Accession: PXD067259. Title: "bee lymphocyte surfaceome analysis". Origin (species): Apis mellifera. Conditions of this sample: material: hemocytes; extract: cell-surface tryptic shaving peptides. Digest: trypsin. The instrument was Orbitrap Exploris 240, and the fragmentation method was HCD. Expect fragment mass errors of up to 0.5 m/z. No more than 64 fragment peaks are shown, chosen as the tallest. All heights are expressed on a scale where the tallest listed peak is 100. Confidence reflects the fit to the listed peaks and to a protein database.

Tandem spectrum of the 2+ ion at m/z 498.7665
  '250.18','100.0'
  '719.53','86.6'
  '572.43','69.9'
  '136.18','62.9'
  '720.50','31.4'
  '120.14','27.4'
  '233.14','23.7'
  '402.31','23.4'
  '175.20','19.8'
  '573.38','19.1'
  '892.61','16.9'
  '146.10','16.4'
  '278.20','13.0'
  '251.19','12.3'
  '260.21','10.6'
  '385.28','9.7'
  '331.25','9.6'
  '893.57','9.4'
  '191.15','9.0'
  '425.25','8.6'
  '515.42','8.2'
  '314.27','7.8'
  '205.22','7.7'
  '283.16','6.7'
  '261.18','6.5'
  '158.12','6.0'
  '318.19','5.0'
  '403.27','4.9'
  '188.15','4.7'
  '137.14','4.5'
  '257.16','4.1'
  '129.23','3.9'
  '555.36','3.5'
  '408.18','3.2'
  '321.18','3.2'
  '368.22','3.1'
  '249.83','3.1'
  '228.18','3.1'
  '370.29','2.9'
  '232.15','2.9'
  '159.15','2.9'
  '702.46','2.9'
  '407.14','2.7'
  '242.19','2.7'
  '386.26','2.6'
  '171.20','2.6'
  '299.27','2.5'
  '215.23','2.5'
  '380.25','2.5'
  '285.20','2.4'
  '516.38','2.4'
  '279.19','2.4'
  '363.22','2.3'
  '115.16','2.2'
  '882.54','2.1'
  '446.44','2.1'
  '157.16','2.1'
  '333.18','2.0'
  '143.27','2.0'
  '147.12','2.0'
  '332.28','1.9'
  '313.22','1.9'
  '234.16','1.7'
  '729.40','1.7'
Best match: NYFGIAGVR
Certainty: confident
Mods: none; Chemical formula: C46H69N13O12; Protein match: Protein disulfide-isomerase (LOC409911, A0A7M7TFL1); Species: Apis mellifera; Order taken from the database: G7-V8
Identified fragments:
  '250.18','100.0' "a2"
  '719.53','86.6' "y7"
  '572.43','69.9' "y6"
  '136.18','62.9' "Y immonium"
  '720.50','31.4' "y7 isotope"
  '120.14','27.4' "F immonium"
  '233.14','23.7' "unknown"
  '402.31','23.4' "y4"
  '175.20','19.8' "y1"
  '573.38','19.1' "y6 isotope"
  '892.61','16.9' "unknown"
  '146.10','16.4' "unknown"
  '278.20','13.0' "b2"
  '251.19','12.3' "unknown"
  '260.21','10.6' "b2-H2O"
  '385.28','9.7' "y4-NH3"
  '331.25','9.6' "y3"
  '893.57','9.4' "unknown"
  '191.15','9.0' "unknown"
  '425.25','8.6' "b3"
  '515.42','8.2' "y5"
  '314.27','7.8' "y3-NH3"
  '205.22','7.7' "unknown"
  '283.16','6.7' "unknown"
  '261.18','6.5' "unknown"
  '158.12','6.0' "y1-NH3"
  '318.19','5.0' "unknown"
  '403.27','4.9' "y4 isotope"
  '188.15','4.7' "unknown"
  '137.14','4.5' "unknown"
  '257.16','4.1' "y2-NH3"
  '129.23','3.9' "unknown"
  '555.36','3.5' "y6-NH3"
  '408.18','3.2' "b3-NH3"
  '321.18','3.2' "unknown"
  '368.22','3.1' "unknown"
  '249.83','3.1' "unknown"
  '228.18','3.1' "unknown"
  '370.29','2.9' "unknown"
  '232.15','2.9' "unknown"
  '159.15','2.9' "unknown"
  '702.46','2.9' "y7-NH3"
  '407.14','2.7' "unknown"
  '242.19','2.7' "unknown"
  '386.26','2.6' "y4-NH3 isotope"
  '171.20','2.6' "unknown"
  '299.27','2.5' "unknown"
  '215.23','2.5' "unknown"
  '380.25','2.5' "unknown"
  '285.20','2.4' "unknown"
  '516.38','2.4' "y5 isotope"
  '279.19','2.4' "unknown"
  '363.22','2.3' "unknown"
  '115.16','2.2' "unknown"
  '882.54','2.1' "y8"
  '446.44','2.1' "unknown"
  '157.16','2.1' "y1-H2O"
  '333.18','2.0' "unknown"
  '143.27','2.0' "unknown"
  '147.12','2.0' "unknown"
  '332.28','1.9' "unknown"
  '313.22','1.9' "unknown"
  '234.16','1.7' "unknown"
  '729.40','1.7' "unknown"